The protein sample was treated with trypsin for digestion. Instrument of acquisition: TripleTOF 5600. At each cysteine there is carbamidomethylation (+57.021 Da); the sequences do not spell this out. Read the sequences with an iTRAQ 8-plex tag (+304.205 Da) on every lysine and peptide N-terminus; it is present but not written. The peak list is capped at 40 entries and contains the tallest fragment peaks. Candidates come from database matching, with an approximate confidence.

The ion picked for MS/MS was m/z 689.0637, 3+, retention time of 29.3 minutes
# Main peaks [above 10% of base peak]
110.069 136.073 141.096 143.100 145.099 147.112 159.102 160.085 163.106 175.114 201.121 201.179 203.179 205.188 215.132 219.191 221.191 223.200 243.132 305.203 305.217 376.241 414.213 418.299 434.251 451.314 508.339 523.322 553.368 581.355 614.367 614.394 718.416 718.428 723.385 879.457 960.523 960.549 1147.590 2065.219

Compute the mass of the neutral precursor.
2064.169 Da = 3 × (m/z − 1.00728).

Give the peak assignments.
451.314 y1 +K
614.394 y2 +Y
418.299 b1 +L
581.355 b2 +Y
718.416 b3 +H
960.549 b5 +LE
553.368 a2
414.213 int. YHL
110.069 immonium H
136.073 immonium Y

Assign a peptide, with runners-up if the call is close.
{"LYHLEIALGHYK": 0.99}